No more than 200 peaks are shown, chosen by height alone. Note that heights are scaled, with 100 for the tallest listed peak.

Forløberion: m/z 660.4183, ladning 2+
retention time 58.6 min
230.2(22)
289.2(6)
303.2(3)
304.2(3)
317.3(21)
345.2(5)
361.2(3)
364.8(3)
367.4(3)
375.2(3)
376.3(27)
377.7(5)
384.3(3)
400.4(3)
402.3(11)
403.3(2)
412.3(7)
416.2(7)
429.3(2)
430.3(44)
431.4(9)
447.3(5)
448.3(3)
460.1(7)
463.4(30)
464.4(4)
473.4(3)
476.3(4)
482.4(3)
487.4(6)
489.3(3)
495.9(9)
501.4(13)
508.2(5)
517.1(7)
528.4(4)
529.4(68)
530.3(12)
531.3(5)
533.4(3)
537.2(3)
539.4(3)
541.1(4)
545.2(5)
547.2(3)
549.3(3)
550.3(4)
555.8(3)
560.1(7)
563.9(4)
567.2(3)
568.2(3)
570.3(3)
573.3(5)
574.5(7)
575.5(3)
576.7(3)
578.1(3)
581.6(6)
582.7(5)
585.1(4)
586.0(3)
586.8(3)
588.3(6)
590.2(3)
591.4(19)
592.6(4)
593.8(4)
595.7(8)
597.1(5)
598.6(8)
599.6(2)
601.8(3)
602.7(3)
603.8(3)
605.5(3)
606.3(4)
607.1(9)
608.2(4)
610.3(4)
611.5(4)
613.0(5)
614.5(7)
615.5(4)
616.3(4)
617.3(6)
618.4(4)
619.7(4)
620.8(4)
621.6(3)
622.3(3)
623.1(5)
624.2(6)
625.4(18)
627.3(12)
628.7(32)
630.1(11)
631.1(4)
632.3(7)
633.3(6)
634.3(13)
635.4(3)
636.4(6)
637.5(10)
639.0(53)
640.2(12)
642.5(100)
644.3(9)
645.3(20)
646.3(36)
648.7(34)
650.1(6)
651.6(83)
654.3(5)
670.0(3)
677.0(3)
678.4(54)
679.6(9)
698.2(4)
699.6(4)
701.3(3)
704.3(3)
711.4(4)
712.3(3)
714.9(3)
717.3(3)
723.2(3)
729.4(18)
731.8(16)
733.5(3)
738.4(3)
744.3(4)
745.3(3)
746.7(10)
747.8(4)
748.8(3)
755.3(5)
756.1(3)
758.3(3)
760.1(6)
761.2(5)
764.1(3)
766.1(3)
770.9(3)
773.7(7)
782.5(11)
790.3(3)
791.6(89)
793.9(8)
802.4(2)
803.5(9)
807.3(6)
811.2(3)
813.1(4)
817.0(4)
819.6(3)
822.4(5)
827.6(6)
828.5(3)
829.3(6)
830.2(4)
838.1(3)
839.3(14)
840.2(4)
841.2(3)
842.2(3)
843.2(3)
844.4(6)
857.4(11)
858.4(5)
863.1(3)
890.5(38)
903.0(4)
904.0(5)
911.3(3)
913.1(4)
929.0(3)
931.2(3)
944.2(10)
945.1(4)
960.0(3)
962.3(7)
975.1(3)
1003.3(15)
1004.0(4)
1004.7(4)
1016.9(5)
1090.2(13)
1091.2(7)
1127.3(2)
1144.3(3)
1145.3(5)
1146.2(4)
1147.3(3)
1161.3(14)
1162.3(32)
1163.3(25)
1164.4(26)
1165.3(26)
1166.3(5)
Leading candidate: (+229.16)-SLVLSQSK(+229.16)
Assignment confidence: near certain, 99%
Chemical formula: C53[13C]8H108N12[15N]2O17; Calculated monoisotopic mass: 1318.8226 Da; Explained intensity: 38%; Bond coverage: 7 of 7; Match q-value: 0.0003; From protein: Semaphorin-4C (SEMA4C, Q9C0C4); Position in protein: 474-481; Precursor neutral mass: 1318.822 Da; Residues whose order the peaks leave open: none
Ion assignments: 289.2 (a1); 317.3 (b1); 376.3 (y1); 402.3 (a2); 412.3 (b2-H2O); 430.3 (b2); 431.4 (b2 M+1); 463.4 (y2); 464.4 (y2 M+1); 501.4 (a3); 529.4 (b3); 530.3 (b3 M+1); 591.4 (y3); 592.6 (y3 M+1); 642.5 (b4); 651.6 (p-H2O^2); 678.4 (y4); 679.6 (y4 M+1); 729.4 (b5); 791.6 (y5); 857.4 (b6); 858.4 (b6 M+1); 890.5 (y6)

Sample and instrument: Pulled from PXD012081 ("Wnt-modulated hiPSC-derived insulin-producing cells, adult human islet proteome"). Sample from Homo sapiens. Cells and islets lysed, FASP digestion, TMT 11-plex labelling, offline basic pH reversed-phase fractionation into 12 fractions; nanoLC (Accucore C18, 2.5 h gradient) on Orbitrap Fusion with multi-notch SPS-MS3 quantification. Experimental condition: run type: fraction series; material: hiPSC-derived pancreatic endocrine cells and adult pancreatic islets (mixed in TMT pool); extract: basic pH reversed-phase peptide fraction. The protease here was trypsin. MS/MS on Orbitrap Fusion, fragmentation by CID. Fragments were measured at unit resolution, so match them within 0.5 m/z.